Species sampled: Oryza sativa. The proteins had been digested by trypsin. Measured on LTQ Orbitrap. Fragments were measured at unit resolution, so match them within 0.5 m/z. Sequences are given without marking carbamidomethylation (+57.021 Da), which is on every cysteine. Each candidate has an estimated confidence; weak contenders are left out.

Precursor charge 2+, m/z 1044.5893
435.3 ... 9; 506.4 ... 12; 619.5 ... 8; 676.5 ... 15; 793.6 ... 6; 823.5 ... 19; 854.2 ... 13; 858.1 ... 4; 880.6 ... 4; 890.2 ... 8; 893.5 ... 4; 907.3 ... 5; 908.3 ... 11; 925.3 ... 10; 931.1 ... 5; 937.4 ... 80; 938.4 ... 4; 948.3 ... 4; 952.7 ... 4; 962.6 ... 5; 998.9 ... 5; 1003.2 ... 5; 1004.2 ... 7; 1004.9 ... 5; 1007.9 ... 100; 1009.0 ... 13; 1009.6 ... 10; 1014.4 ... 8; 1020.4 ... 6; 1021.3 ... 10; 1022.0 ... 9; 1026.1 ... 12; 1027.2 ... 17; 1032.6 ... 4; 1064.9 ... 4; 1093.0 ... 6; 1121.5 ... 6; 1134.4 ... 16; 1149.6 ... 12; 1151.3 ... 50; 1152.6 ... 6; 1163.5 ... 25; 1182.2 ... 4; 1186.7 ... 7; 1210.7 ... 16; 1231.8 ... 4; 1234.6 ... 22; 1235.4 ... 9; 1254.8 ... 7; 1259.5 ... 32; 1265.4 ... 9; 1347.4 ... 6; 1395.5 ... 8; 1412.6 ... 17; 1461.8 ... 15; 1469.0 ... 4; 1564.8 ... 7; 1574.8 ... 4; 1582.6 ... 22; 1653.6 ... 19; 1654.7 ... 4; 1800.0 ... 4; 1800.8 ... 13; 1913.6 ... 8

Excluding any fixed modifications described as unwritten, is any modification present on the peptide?
No modification to report.

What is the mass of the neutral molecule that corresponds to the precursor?
Result 2087.164 Da; calc: (m/z − 1.00728) × 2.

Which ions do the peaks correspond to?
435.3 -> y3; 506.4 -> y4; 619.5 -> y5; 676.5 -> y6; 823.5 -> y7; 854.2 -> b8; 907.3 -> b9-H2O; 908.3 -> b9-NH3; 925.3 -> b9; 937.4 -> y8; 938.4 -> y8 isotope; 1020.4 -> b10-H2O; 1021.3 -> b10-NH3; 1032.6 -> y9-H2O; 1134.4 -> b11-NH3; 1151.3 -> b11; 1163.5 -> y10; 1234.6 -> y11; 1265.4 -> b12; 1395.5 -> b13-NH3; 1412.6 -> b13; 1461.8 -> y13; 1564.8 -> b15-H2O; 1574.8 -> y14; 1582.6 -> b15; 1653.6 -> b16; 1654.7 -> b16 isotope; 1800.8 -> b17

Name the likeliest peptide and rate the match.
DEGVLLNLALINFGLAFLR
Confidence: very strong

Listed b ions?
b8, b9, b11, b12, b13, b15, b16 and b17.

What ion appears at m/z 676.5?
m/z 676.5 is assigned as y6, that is, the last 6 residues (GLAFLR), charge 1+.

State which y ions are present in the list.
y3, y4, y5, y6, y7, y8, y10, y11, y13 and y14.

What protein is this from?
serine--tRNA ligase (OsJ_02228, B9EXJ7), residues 171 to 189 (shared; other genes: 3).